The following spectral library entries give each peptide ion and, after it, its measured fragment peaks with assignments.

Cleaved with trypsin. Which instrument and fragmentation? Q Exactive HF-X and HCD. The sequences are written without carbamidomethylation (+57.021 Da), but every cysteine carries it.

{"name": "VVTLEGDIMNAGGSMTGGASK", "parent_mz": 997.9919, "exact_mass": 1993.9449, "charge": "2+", "peaks": [[129.104, 1455, "y(1)-H2O"], [147.115, 1311, "y(1)"], [171.152, 3496, "a(2)"], [187.147, 2434, "int(TL-CO)"], [199.147, 4380, "b(2)"], [201.126, 1248, "int(VT)"], [215.142, 3652, "int(TL)"], [234.148, 2050, "y(2)"], [243.137, 1560, "int(LE)"], [282.185, 4199, "b(3)-H2O"], [300.196, 6836, "b(3)"], [344.187, 2231, "int(TLE)"], [395.271, 3164, "b(4)-H2O"], [413.282, 1753, "b(4)"], [415.190, 1560, "int(LEGD)"], [419.232, 3770, "y(5)"], [443.255, 2524, "int(VTLE)"], [516.236, 2467], [520.281, 3462, "y(6)"], [524.317, 1255, "b(5)-H2O"], [542.326, 2083, "b(5)"], [568.131, 6733], [570.132, 1613], [651.323, 1669, "y(7)"], [696.365, 1187, "b(7)-H2O"], [714.378, 3762, "b(7)"], [738.357, 1802, "y(8)"], [795.377, 2239, "y(9)"], [809.457, 1218, "b(8)-H2O"], [827.463, 1456, "b(8)"], [852.399, 8047, "y(10)"], [923.435, 5400, "y(11)"], [1037.480, 7422, "y(12)"], [1081.519, 3586], [1168.523, 10000, "y(13)"], [1281.611, 3364, "y(14)"], [1396.630, 2012, "y(15)"], [1453.662, 7197, "y(16)"], [1582.709, 3105, "y(17)"], [1583.691, 1714]]}
ID confidence: 0.99